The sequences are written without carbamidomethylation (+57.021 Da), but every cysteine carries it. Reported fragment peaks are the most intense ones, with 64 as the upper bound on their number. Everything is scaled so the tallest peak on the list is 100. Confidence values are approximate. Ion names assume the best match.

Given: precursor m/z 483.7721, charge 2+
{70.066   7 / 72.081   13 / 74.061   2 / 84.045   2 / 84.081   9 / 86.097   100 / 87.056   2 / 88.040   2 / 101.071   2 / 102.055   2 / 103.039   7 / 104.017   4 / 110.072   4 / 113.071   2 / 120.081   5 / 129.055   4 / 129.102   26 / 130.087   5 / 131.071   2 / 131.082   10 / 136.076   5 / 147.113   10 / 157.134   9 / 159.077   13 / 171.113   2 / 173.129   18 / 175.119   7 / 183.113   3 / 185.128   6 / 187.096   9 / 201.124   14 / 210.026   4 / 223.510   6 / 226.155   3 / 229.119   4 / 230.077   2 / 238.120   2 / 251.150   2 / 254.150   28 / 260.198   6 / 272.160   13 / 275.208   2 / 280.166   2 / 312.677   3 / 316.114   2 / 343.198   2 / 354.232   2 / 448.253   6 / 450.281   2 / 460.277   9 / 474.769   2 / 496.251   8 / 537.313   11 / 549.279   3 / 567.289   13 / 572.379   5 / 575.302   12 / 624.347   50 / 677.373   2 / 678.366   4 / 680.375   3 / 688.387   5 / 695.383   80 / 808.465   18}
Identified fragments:
147.11 → y1+
450.28 → y3+
537.31 → y4+
624.35 → y5+
312.68 → y5++
695.38 → y6+
808.47 → y7+
448.25 → y8++
159.08 → b2+
272.16 → b3+
343.20 → b4+
129.10 → y1-H2O+
130.09 → y1-NH3+
677.37 → y6-H2O+
254.15 → b3-H2O+
131.08 → a2+
474.77 → parent-H2O++
157.13 → IA-CO internal
173.13 → SI-CO internal
183.11 → SI-H2O internal
185.13 → IA internal
201.12 → SI internal
84.08 → imm. K-NH3
86.10 → imm. L/I
120.08 → imm. F
Assignment: ASIASSFRK (0.99)
Mods: none; Molecular formula: C42H71N13O13; Intensity explained: 72%; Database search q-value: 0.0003; Protein match: Sphingolipid long chain base-responsive protein LSP1 (LSP1, Q12230)

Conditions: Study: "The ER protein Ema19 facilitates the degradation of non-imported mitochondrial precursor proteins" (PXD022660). Organisms in this study: Chlamydomonas reinhardtii and Saccharomyces cerevisiae. Recorded for this sample: material: cell lysate; medium: full medium with 2% glucose; extract: GFP-Trap co-immunoprecipitation, on-bead tryptic digest. Protein cleavage by trypsin. Tandem mass spectra were obtained on Q Exactive HF. These are deconvoluted peaks, so an ion of higher charge, the precursor included, can appear at its 1+ m/z.